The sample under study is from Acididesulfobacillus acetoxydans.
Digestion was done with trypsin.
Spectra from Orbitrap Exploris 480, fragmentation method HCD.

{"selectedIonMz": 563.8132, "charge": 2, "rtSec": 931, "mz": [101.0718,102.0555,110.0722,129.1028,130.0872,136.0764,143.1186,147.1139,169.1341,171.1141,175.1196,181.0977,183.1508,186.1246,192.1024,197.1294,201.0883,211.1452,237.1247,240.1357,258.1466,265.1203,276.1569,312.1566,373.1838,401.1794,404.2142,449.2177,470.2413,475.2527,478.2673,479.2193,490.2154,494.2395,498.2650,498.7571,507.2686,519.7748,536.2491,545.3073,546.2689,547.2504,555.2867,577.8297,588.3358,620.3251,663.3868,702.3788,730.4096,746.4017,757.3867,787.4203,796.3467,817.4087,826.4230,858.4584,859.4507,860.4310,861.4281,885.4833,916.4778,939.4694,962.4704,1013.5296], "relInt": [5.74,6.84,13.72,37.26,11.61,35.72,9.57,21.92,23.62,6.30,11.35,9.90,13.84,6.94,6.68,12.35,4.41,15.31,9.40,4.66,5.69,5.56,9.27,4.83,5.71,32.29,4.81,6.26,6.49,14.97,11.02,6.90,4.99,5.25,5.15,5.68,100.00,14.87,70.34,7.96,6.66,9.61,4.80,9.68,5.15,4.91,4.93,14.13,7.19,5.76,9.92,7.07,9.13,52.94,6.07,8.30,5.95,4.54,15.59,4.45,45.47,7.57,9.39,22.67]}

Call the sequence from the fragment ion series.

For the precursor at m/z 563.8132 in charge state 2+, the neutral mass is 1125.612 Da.

y-ion series, C-terminus onward, starting at 19.018 (water plus a proton):
y1 147.1139: +128.0961 = K
y2 276.1569: +129.0430 = E
y3 404.2142: +128.0573 = Q
y4 475.2527: +71.0385 = A
y5 588.3358: +113.0831 = L/I
y6 702.3788: +114.0430 = N
y7 817.4087: +115.0299 = D
y8 916.4778: +99.0691 = V
y9 1013.5296: +97.0518 = P
From the end of the y ladder to the whole peptide (MH+): 113.09 = L/I

Record: peptide LPVDNLAQEK, matched; mass 1125.603 Da, calculated. Telling L from I takes more than these masses.

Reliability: almost certain, 99%
Explained peaks:
  147.1139 y1 +K
  276.1569 y2 +E
  404.2142 y3 +Q
  475.2527 y4 +A
  588.3358 y5 +L
  702.3788 y6 +N
  817.4087 y7 +D
  916.4778 y8 +V
  1013.5296 y9 +P
  507.2686 y9++
  211.1452 b2 +LP
  129.1028 y1-H2O
  130.0872 y1-NH3
  258.1466 y2-H2O
  498.2650 y9-H2O++
  498.7571 y9-NH3++
  183.1508 a2
  169.1341 internal PV-CO
  197.1294 internal PV
  312.1566 internal PVD
  101.0718 imm Q
  102.0555 imm E